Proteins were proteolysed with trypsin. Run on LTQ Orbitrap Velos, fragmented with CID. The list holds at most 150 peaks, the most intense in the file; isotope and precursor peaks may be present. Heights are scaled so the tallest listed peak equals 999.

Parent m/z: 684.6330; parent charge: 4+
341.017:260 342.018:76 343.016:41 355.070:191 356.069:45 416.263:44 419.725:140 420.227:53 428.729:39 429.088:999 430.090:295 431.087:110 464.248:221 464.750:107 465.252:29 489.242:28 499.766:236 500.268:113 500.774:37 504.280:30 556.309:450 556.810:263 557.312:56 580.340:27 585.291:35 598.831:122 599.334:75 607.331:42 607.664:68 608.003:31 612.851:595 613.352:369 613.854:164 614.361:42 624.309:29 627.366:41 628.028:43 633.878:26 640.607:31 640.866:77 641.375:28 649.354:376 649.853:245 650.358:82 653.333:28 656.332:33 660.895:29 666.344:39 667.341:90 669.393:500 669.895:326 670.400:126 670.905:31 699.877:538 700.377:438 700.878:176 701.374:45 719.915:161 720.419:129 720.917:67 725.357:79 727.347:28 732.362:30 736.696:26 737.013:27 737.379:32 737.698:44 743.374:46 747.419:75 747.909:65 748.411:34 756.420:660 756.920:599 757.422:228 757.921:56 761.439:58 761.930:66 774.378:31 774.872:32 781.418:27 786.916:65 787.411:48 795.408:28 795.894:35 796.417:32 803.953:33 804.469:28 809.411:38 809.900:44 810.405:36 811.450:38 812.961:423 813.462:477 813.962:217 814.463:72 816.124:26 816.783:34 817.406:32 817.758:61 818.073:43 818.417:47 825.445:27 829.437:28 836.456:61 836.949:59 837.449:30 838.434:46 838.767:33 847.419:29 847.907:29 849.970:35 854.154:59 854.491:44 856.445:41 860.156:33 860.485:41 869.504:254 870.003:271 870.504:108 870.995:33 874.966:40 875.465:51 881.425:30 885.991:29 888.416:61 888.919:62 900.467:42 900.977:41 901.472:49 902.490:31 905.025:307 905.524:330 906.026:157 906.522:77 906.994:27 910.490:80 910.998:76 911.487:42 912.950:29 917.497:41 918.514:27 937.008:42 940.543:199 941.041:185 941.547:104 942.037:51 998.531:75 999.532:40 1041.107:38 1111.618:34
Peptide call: SALQNAASIAALLLTTEALVADKPEPK
Confidence: strong, 90%
Modifications: none | Elemental formula: C121H207N31O40 | Theoretical neutral mass: 2734.5117 Da | Explained intensity: 44% | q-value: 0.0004 | Residues the ladder does not order: S1-A6, E17-K27
Assigned peaks: 585.29 = b(6); 598.83 = y(11)^2; 599.33 = y(11)^2 13C; 627.37 = y(18)^3; 649.35 = y(12)^2; 649.85 = y(12)^2 13C; 650.36 = y(12)^2 13C2; 656.33 = b(7); 699.88 = y(13)^2; 700.38 = y(13)^2 13C; 700.88 = y(13)^2 13C2; 701.37 = y(13)^2 13C3; 725.36 = b(8)-H2O; 743.37 = b(8); 747.42 = y(14)-H2O^2; 747.91 = y(14)-NH3^2; 748.41 = y(14)-NH3^2 13C; 756.42 = y(14)^2; 756.92 = y(14)^2 13C; 757.42 = y(14)^2 13C2; 757.92 = y(14)^2 13C3; 803.95 = y(15)-H2O^2; 812.96 = y(15)^2; 813.46 = y(15)^2 13C; 813.96 = y(15)^2 13C2; 814.46 = y(15)^2 13C3; 838.43 = b(9)-H2O; 856.45 = b(9); 869.50 = y(16)^2; 870.00 = y(16)^2 13C; 870.50 = y(16)^2 13C2; 905.03 = y(17)^2; 905.52 = y(17)^2 13C; 906.03 = y(17)^2 13C2; 906.52 = y(17)^2 13C3; 940.54 = y(18)^2; 941.04 = y(18)^2 13C; 941.55 = y(18)^2 13C2; 998.53 = b(11); 999.53 = b(11) 13C; 1111.62 = b(12)